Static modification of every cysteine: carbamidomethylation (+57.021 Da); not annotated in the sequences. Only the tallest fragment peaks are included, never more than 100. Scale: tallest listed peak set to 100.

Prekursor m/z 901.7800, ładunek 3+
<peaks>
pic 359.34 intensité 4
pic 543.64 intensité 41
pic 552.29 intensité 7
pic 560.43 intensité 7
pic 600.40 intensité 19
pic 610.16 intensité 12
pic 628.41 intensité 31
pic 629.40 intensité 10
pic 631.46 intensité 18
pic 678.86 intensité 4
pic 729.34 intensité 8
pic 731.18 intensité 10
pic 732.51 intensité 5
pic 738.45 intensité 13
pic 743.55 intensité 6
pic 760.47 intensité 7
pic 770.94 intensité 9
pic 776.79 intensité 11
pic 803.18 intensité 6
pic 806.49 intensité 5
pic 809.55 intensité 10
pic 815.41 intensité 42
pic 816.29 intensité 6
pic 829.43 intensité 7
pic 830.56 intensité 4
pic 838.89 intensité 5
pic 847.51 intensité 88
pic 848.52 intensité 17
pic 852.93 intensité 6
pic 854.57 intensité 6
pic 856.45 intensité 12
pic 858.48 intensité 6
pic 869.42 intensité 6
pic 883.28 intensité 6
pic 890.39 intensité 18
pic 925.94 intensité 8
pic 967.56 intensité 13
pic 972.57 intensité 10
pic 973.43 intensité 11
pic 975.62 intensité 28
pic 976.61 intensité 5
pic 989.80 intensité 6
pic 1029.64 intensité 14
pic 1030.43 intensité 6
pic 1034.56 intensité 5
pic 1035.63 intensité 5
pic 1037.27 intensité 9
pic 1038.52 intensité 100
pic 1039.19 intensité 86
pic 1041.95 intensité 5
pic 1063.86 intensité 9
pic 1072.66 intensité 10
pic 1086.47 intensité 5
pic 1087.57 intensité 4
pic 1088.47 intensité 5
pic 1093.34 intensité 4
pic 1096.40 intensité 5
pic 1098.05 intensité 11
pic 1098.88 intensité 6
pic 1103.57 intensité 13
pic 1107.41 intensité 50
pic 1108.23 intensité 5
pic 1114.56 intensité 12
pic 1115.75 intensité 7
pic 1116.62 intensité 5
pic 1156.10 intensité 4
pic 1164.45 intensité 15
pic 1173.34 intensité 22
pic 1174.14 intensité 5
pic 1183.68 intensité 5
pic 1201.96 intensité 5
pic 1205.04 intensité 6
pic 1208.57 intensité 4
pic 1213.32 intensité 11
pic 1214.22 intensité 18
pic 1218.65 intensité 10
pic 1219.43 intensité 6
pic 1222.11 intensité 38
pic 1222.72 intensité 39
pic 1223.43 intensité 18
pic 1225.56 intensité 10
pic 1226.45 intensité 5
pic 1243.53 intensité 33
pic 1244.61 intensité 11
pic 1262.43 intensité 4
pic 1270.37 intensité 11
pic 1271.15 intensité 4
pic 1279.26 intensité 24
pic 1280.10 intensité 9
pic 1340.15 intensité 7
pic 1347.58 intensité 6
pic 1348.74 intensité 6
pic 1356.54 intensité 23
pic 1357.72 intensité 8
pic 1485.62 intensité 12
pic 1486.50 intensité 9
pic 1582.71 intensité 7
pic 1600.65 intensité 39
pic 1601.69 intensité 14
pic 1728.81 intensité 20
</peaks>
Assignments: 359.34 = y3 +VLK, 560.43 = y5 +SN, 631.46 = y6 +A, 760.47 = y7 +E, 847.51 = y8 +S, 975.62 = y9 +K, 1103.57 = y10 +Q, 1218.65 = y11 +D, 1347.58 = y12 +E, 731.18 = y13 2+ +I, 925.94 = y16 2+ +LFE, 1038.52 = y18 2+ +PE, 1107.41 = y19 2+ +H, 1222.11 = y21 2+ +DD, 628.41 = b5, 854.57 = b7 +PE, 967.56 = b8 +L, 1114.56 = b9 +F, 1243.53 = b10 +E, 1356.54 = b11 +I, 678.86 = b11 2+, 1485.62 = b12 +E, 1600.65 = b13 +D, 1728.81 = b14 +Q, 972.57 = b16 2+ +KS, 1037.27 = b17 2+ +E, 1072.66 = b18 2+ +A, 1173.34 = b20 2+ +SN, 829.43 = y8-H2O, 1029.64 = y18-H2O 2+, 1098.05 = y19-H2O 2+, 1225.56 = b10-H2O, 1582.71 = b13-H2O, 600.40 = a5, 610.16 = y11 2+ or b5-H2O, 738.45 = y19 3+ or b19-H2O 3+, 815.41 = y21 3+ or b21 3+, 1270.37 = b22-H2O 2+ or y22-NH3 2+, 629.40 = b5 13C, 848.52 = y8 13C, 976.61 = y9 13C, 1115.75 = b9 13C, 1226.45 = b10-H2O 13C, 1244.61 = b10 13C, 1348.74 = y12 13C, 1357.72 = b11 13C, 1486.50 = b12 13C, 1601.69 = b13 13C
Candidate peptides:
  FIDDHPELFEIEDQKSEASNVLK (high)
Modified residues: none
Neutral mass: 2702.318 Da
Stretches of unproven order: F1-I2, P6-E7, S19-N20, V21-K23

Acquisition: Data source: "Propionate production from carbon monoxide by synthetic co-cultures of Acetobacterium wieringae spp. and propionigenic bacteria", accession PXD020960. Species in the dataset: Acetobacterium wieringae and Anaerotignum neopropionicum DSM 3847. Experimental condition: strain: Acetobacterium wieringae strain JM + Anaerotignum neopropionicum DSM 3847; material: cell pellet; treatment: carbon monoxide with 20 mM acetate; medium: basal medium with 1 mM formate, 0.1 g/L yeast extract, 20 mM acetate, CO/N2/CO2 (50:30:20) headspace; time: day 4; extract: SDS lysate, in-gel trypsin digest; fraction: gel slice 1. For digestion, trypsin was used. The fragmentation method was CID, and the measurements were made on LTQ Orbitrap. Low-resolution MS/MS; allow 0.5 m/z on fragment masses.